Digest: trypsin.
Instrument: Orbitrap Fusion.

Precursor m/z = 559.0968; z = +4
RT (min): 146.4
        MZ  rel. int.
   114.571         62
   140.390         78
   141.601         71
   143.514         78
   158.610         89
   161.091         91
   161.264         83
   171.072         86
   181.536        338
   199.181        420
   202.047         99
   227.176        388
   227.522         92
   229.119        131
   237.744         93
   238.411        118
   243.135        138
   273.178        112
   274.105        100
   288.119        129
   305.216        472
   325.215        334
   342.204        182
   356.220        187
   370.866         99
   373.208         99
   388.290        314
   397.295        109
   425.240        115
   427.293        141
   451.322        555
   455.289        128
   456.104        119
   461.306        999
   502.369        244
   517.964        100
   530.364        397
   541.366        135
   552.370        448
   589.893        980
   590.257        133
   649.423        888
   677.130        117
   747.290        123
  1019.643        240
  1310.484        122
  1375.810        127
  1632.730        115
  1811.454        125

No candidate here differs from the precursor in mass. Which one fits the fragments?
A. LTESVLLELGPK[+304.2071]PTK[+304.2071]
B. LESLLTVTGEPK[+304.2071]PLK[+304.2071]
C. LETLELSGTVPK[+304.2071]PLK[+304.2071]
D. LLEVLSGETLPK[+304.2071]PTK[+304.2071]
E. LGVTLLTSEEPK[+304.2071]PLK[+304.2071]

It is D, LLEVLSGETLPK[+304.2071]PTK[+304.2071]. b and y ions that find a matching peak: 6 for A, 2 for B, 2 for C, 9 for D and 1 for E.

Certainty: 99%
Annotation: 451.322 [y1] | 552.370 [y2] | 649.423 [y3] | 325.215 [y3++] | 541.366 [y4++] | 589.893 [y5++] | 227.176 [b2] | 356.220 [b3] | 455.289 [b4] | 199.181 [a2] | 427.293 [a4] | 229.119 [internal-EV] | 243.135 [internal-LE] | 274.105 [internal-SGE] | 288.119 [internal-GET] | 342.204 [internal-LEV] | 502.369 [internal-PK[+304.2071]-CO] | 530.364 [internal-PK[+304.2071]] | 305.216 [whole tag]